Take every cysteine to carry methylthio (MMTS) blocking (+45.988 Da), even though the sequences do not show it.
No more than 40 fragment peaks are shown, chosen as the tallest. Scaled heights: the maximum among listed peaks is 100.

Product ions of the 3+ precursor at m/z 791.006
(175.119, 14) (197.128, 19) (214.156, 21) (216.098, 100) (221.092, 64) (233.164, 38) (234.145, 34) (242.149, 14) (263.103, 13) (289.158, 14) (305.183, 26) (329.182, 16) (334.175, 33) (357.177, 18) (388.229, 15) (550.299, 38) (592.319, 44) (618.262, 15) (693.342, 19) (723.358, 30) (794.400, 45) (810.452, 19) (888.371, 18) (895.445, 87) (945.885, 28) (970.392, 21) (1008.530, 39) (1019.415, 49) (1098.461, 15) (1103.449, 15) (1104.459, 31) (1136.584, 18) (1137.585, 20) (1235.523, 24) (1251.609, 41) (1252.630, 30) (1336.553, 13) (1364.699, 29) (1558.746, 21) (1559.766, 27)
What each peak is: 221.092 = b2 | 234.145 = y2 | 305.183 = y3 | 334.175 = b3 | 618.262 = y11^2 | 693.342 = y7 | 888.371 = y15^2 | 945.885 = y16^2 | 970.392 = y9 | 1019.415 = y17^2 | 1098.461 = y10 | 1104.459 = y19^2 | 1235.523 = y11 | 1336.553 = y12
What it could be:
1. YGLFDFEYTHQCQGTTEASK: 0.99
PTMs: only the fixed ones | Chemical formula: C104H147N25O35S2 | Theoretical neutral mass: 2369.9933 Da | Intensity explained: 33% | Bonds covered: 12 of 19 | Protein match: Cofilin/actin-depolymerizing factor homolog isoform X1 (LOC103509384, A0A1S3D1A8) | Residues: 66-85 | Order taken from the database: F6-Y8, C12-Q13, G14-E17, S19-K20

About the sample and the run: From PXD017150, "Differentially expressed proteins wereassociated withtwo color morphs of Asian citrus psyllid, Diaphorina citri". Sample: Diaphorina citri. The enzyme used for digestion was trypsin. Mass spectrometer used: Q Exactive.